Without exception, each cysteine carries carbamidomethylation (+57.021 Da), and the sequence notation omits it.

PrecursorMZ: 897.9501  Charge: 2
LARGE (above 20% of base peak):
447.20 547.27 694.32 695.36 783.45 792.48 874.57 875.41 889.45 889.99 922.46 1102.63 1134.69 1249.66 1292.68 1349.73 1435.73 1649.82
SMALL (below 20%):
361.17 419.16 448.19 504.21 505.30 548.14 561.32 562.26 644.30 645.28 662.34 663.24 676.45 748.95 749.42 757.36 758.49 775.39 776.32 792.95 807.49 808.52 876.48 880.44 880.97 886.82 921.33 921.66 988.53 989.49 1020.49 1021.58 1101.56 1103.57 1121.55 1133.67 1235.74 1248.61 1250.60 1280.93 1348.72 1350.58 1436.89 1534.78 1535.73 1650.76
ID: (pyro)-QTPHGGTLVNLFGEVDK
Certainty: 0.99
Mods: cyclisation to pyroglutamate on the N-terminus
Formula: C80H123N21O26
Calculated mass: 1793.8948 Da
Share of listed intensity explained: 28%
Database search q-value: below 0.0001
Measured neutral mass: 1793.886 Da
Order taken from the database: Q1-H4, G13-E14, V15-K17
Ions assigned:
| m/z | ion |
|---|---|
| 361.17 | y3+ |
| 547.27 | y5+ |
| 694.32 | y6+ |
| 807.49 | y7+ |
| 921.33 | y8+ |
| 1020.49 | y9+ |
| 1133.67 | y10+ |
| 1348.72 | y13+ |
| 447.20 | b4+ |
| 504.21 | b5+ |
| 561.32 | b6+ |
| 662.34 | b7+ |
| 775.39 | b8+ |
| 874.57 | b9+ |
| 988.53 | b10+ |
| 1101.56 | b11+ |
| 1248.61 | b12+ |
| 644.30 | b7-H2O+ |
| 757.36 | b8-H2O+ |
| 419.16 | a4+ |
| 448.19 | b4+ M+1 |

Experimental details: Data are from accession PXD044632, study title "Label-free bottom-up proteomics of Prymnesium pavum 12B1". The sample material stems from Prymnesium parvum. Digestion enzyme: trypsin. The measurements used Orbitrap Fusion as the mass spectrometer and CID for fragmentation. Fragments were measured at unit resolution, so match them within 0.5 m/z.